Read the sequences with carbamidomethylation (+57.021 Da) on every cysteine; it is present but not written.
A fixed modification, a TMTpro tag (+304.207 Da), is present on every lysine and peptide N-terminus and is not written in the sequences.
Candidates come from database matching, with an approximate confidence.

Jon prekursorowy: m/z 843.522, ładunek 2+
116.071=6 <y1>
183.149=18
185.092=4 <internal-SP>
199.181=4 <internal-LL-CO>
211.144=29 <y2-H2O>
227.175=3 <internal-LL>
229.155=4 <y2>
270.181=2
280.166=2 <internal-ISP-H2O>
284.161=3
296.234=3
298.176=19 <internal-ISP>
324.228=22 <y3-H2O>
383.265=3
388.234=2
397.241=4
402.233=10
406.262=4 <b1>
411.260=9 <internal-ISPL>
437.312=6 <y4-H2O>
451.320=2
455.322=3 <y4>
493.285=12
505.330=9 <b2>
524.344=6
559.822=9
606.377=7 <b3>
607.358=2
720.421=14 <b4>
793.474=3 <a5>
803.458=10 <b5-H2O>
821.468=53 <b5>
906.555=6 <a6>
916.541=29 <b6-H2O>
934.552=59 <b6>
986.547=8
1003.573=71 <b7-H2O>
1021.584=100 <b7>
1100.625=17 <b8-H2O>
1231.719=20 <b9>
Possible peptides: {"TVTNTISPLLLIP": 0.99}
PTMs: only the fixed ones
Protein match: Arachidonate 5-lipoxygenase-activating protein (ALOX5AP, A0A9F2MXV9)
Protein's organism: Python bivittatus
Measured neutral mass: 1685.029 Da
Order not fixed by the main ion series: P8-L9

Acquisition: Sample species: Python bivittatus. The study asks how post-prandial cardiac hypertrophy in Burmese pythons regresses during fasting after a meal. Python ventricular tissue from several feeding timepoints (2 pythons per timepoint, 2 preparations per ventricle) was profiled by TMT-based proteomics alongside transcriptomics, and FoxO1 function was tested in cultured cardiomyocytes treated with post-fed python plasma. Experimental condition: material: heart ventricle tissue; mixed: pooled feeding timepoints (TMT multiplex). Protein cleavage by trypsin. Instrument | Q Exactive HF-X. Fragment peaks have been charge-reduced to 1+ wherever their charge could be determined.